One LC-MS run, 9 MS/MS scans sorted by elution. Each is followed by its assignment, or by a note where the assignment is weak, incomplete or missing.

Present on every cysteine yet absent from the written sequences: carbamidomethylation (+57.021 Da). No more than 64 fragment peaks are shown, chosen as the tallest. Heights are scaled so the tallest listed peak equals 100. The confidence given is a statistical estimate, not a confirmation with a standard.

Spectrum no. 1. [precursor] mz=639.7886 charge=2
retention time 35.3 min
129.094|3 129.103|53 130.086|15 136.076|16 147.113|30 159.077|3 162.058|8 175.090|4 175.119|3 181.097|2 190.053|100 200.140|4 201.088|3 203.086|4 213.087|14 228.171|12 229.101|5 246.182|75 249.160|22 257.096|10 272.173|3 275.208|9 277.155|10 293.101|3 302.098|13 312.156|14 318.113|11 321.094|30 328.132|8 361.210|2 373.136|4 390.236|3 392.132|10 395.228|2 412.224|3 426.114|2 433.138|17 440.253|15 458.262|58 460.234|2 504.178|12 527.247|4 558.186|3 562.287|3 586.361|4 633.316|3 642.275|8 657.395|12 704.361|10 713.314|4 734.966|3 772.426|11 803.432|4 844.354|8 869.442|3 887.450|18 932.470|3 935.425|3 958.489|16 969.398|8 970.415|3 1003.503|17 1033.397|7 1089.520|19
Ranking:
1) [Carbamyl]-M[Oxidation]MANDAKPDVK, probability 0.50
2) [Carbamyl]-MM[Oxidation]ANDAKPDVK, probability 0.35
Too few site-determining ions to place the modification firmly.
Protein's organism: Homo sapiens
Assignments, assuming the first: y2 at 246.182, y4 at 458.262, y1-18 at 129.103, y1 at 147.113, y4-18 at 440.253, y1-17 at 130.086, internal-PDV at 312.156, y6 at 657.395, y2-18 at 228.171, y7 at 772.426, b9 at 1033.397, y5 at 586.361, y8-17 at 869.442, y3 at 361.210

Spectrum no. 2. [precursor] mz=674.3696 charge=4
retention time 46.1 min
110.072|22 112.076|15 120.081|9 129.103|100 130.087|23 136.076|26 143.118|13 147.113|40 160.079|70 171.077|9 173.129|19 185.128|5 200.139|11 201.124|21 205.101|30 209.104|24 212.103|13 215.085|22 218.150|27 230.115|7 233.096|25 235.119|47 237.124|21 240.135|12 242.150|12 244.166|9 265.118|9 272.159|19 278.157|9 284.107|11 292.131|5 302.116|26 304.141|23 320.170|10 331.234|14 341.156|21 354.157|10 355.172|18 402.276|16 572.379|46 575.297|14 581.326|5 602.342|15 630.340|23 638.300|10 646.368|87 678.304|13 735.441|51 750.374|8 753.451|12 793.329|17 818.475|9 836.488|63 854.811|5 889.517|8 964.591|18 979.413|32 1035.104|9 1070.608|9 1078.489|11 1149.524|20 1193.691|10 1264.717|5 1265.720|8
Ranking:
1) [Acetyl]-MTSPPAYKVGDKIATQKTYGLALAK, probability 0.40
2) MTSPPAYK[Acetyl]VGDKIATQKTYGLALAK, probability 0.35
3) MTSPPAYKVGDK[Acetyl]IATQKTYGLALAK, probability 0.10
Too few site-determining ions to place the modification firmly.
Protein's organism: Homo sapiens
Assignments, assuming the first: y1-18 at 129.103, y8 at 836.488, y7 at 735.441, y6 at 572.379, y1 at 147.113, y2 at 218.150, imm Y at 136.076, y1-17 at 130.087, y2-17 at 201.124, y9 at 964.591, y4 at 402.276, y3 at 331.234, internal-GLA at 242.150, y14^2 at 753.451, y2-18 at 200.139, y11 at 1193.691, y8-18 at 818.475, y12 at 1264.717

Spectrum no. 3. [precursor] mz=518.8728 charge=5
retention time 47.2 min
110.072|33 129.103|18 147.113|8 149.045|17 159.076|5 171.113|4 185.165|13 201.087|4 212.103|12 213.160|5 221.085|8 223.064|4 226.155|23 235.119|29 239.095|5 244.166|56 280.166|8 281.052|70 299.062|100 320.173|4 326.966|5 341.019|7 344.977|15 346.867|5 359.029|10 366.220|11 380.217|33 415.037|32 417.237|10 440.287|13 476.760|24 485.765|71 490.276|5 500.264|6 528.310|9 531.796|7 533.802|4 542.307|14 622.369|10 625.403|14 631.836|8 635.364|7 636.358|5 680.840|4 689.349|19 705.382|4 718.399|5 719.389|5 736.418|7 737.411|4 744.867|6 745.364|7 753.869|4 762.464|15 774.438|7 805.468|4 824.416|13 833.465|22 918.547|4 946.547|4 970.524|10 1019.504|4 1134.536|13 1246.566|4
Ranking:
1) TFKGRGIPNIEDAENWHGKPVPK, probability 0.90
Formula: C117H180N34O33
Theoretical neutral mass: 2589.3452 Da
Explained intensity: 26%
Protein's organism: Homo sapiens
Assignments: y2 at 244.166, imm H at 110.072, y2-18 at 226.155, y12^2 at 689.349, y1-18 at 129.103, y7 at 762.464, y6 at 625.403, y4 at 440.287, y1 at 147.113, y11^2 at 631.836, y13-17^2 at 745.364, y9^2 at 531.796, y13-18^2 at 744.867, y13^2 at 753.869, y12-17^2 at 680.840

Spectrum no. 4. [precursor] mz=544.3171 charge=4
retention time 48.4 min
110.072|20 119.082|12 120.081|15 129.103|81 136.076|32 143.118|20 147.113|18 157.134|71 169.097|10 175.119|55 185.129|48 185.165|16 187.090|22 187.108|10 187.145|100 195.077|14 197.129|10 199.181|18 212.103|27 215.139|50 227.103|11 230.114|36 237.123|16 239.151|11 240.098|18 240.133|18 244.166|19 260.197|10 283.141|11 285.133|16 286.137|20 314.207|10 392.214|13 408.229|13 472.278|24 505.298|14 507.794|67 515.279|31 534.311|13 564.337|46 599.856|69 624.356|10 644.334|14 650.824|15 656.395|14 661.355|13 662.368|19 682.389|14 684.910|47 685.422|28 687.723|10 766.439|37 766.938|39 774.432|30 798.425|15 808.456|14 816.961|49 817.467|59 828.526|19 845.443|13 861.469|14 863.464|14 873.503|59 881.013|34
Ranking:
1) IATQKTYGLALAKLGRANER, probability 0.99
Formula: C95H164N30O28
Theoretical neutral mass: 2173.2331 Da
Explained intensity: 45%
Protein's organism: Homo sapiens
Assignments: a2 at 157.134, y11^2 at 599.856, y9^2 at 507.794, y15^2 iso1 at 817.467, y1 at 175.119, y15^2 at 816.961, b2 at 185.129, y13^2 at 684.910, y10^2 at 564.337, y14^2 iso1 at 766.938, y14^2 at 766.439, y16^2 at 881.013, imm Y at 136.076, y8^2 at 472.278, y7-17 at 798.425, y12^2 at 656.395, y15-17^2 at 808.456, b8 at 863.464, b8-18 at 845.443, y7^2 at 408.229, y19^3 at 687.723

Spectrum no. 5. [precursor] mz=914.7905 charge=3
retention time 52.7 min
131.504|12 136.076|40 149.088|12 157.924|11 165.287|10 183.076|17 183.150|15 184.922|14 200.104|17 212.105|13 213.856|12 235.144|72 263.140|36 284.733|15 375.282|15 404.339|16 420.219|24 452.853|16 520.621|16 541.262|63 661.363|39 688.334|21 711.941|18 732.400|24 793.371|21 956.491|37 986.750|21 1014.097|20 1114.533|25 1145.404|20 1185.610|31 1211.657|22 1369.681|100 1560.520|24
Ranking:
1) YVAQAGLEPLASGDPSASASHAAGITGSR via the M+1 peak, probability 0.90
Formula: C116H185N35O42
Theoretical neutral mass: 2740.3416 Da
Explained intensity: 52%
Protein's organism: Homo sapiens
Assignments: y15 at 1369.681, a2 at 235.144, internal-PLASGD at 541.262, imm Y at 136.076, y7 at 661.363, y10 at 956.491, b2 at 263.140, y8 at 732.400, y4 at 420.219, internal-AQ at 200.104

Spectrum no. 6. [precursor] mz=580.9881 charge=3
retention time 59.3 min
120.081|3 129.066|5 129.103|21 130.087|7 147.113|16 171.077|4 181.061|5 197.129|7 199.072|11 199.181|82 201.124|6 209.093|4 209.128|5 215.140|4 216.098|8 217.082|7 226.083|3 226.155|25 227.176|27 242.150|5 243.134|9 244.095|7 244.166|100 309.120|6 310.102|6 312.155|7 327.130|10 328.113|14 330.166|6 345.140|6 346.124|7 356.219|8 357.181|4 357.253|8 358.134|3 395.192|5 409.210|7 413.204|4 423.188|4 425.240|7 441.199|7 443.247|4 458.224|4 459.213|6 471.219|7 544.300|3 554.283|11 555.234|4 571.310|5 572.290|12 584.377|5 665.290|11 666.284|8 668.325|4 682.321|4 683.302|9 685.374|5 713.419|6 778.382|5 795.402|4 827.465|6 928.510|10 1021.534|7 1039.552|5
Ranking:
1) LIESQIQTNENLIPK via the M+1 peak, probability 0.50
2) LIESQ[Deamidated]IQTNENLIPK, probability 0.40
Deamidation and a 13C precursor both add about 1 Da.
Protein's organism: Homo sapiens
Assignments, assuming the first: y2 at 244.166, a2 at 199.181, b2 at 227.176, y2-18 at 226.155, y1-18 at 129.103, y1 at 147.113, b5-17 at 554.283, internal-ES-18 at 199.072, internal-ESQ-18 at 327.130, y8 at 928.510, internal-IE at 243.134, b3 at 356.219, internal-SQ at 216.098, y3 at 357.253, y1-17 at 130.087, internal-ES at 217.082, internal-NE at 244.095, internal-IES-18 at 312.155, b4-18 at 425.240, internal-NENL at 471.219, internal-IES at 330.166, y7 at 827.465, internal-ESQ at 345.140, y6 at 713.419, b5 at 571.310, y5 at 584.377, internal-QI at 242.150, y9-17 at 1039.552, internal-IE-28 at 215.140, internal-IESQ at 458.224, b4 at 443.247, internal-NE-18 at 226.083, internal-NEN at 358.134

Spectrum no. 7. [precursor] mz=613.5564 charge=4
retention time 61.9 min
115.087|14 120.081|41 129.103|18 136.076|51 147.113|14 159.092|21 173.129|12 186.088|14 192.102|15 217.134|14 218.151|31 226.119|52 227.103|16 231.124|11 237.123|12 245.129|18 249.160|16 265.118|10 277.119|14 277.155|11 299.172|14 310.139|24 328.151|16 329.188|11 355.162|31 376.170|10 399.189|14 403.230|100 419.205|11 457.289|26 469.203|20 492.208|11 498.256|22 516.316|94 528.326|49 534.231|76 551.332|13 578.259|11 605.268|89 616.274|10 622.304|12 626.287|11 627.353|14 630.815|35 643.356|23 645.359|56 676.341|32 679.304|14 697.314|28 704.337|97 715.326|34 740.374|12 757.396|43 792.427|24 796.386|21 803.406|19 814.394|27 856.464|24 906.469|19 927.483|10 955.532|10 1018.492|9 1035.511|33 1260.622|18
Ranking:
1) TSQPETAVIYTPQENFEIGQAK, probability 0.99
Formula: C108H167N27O38
Theoretical neutral mass: 2450.1965 Da
Explained intensity: 59%
Protein's organism: Homo sapiens
Assignments: y4 at 403.230, y5 at 516.316, y6 at 645.359, internal-QP at 226.119, imm Y at 136.076, imm F at 120.081, y11^2 at 630.815, b7 at 715.326, y9 at 1035.511, internal-QPE at 355.162, y2 at 218.151, b7-18 at 697.314, b8 at 814.394, y7 at 792.427, internal-PET-18 at 310.139, internal-PETAV at 498.256, b8-18 at 796.386, internal-PQEN at 469.203, y8 at 906.469, y1-18 at 129.103, y11 at 1260.622, internal-PE at 227.103, internal-PET at 328.151, internal-IY-28 at 249.160, y6-18 at 627.353, internal-PETA at 399.189, internal-GQ at 186.088, internal-IGQ at 299.172, y1 at 147.113, internal-FE at 277.119, y11-17^2 at 622.304, internal-YT-28 at 237.123, internal-IY at 277.155, b9 at 927.483, internal-PQENF at 616.274, internal-YT at 265.118, y9-17 at 1018.492

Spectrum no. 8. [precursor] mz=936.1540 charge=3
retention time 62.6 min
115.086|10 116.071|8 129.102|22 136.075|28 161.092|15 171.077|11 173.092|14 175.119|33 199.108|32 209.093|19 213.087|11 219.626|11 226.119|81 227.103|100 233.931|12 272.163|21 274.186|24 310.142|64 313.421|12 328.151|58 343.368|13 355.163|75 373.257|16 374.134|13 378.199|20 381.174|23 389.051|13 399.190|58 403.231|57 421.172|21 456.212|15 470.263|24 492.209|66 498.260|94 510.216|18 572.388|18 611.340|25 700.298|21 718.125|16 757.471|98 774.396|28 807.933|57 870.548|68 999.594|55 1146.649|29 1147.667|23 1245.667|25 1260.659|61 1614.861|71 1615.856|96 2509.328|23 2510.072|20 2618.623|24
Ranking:
1) TSQPETAVIYTPQENFEIGQAKVVR via the M+1 peak, probability 0.90
Formula: C124H197N33O41
Theoretical neutral mass: 2804.4345 Da
Explained intensity: 55%
Protein's organism: Homo sapiens
Assignments: y7 at 757.471, y14 iso1 at 1615.856, internal-PETAV at 498.260, internal-QPE at 355.163, y14 at 1614.861, y8 at 870.548, internal-PET-18 at 310.142, internal-PETA at 399.190, internal-PET at 328.151, y14^2 at 807.933, y9 at 999.594, y1 at 175.119, y10 at 1146.649, imm Y at 136.075, internal-PETAVI at 611.340, y2 at 274.186, internal-TAV at 272.163, y5 at 572.388, y3 at 373.257, internal-QPET at 456.212, a2 at 161.092, b2-18 at 171.077

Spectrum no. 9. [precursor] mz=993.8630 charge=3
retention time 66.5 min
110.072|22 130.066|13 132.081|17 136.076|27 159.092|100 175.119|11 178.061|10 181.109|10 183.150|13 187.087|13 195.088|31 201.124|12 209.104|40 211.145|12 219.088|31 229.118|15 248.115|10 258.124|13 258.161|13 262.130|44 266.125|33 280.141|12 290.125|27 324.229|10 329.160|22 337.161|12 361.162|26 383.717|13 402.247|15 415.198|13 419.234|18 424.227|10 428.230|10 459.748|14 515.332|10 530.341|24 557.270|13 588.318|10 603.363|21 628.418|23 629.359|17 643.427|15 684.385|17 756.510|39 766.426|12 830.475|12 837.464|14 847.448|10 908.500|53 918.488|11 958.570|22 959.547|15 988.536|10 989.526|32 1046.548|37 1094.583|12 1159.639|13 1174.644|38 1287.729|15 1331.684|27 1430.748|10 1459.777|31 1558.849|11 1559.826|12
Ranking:
1) [Acetyl]-GHAAPILYAAWVEVGDISESDLLNLRK, probability 0.90
Formula: C135H211N35O41
Theoretical neutral mass: 2978.5502 Da
Explained intensity: 54%
Protein's organism: Homo sapiens
Assignments: imm W at 159.092, a2 at 209.104, y6 at 756.510, y10 at 1174.644, b10-18 at 989.526, b2-18 at 219.088, y13 at 1459.777, imm Y at 136.076, b3-18 at 290.125, b4-18 at 361.162, y4 at 530.341, imm H at 110.072, internal-AAW at 329.160, y8 at 958.570, b7-18 at 684.385, internal-VE at 229.118, y11 at 1287.729, y5 at 643.427, b9-18^2 at 459.748, internal-WVE at 415.198, internal-AW at 258.124, internal-PI-28 at 183.150, internal-IS at 201.124, internal-PI at 211.145, a3 at 280.141, b9-18 at 918.488, y14 at 1558.849, b8-18^2 at 424.227, internal-AAWV at 428.230, b8-18 at 847.448, internal-PIL at 324.229

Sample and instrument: Organism: Homo sapiens. Proteins were subjected to digestion with trypsin. MS/MS fragmentation: HCD.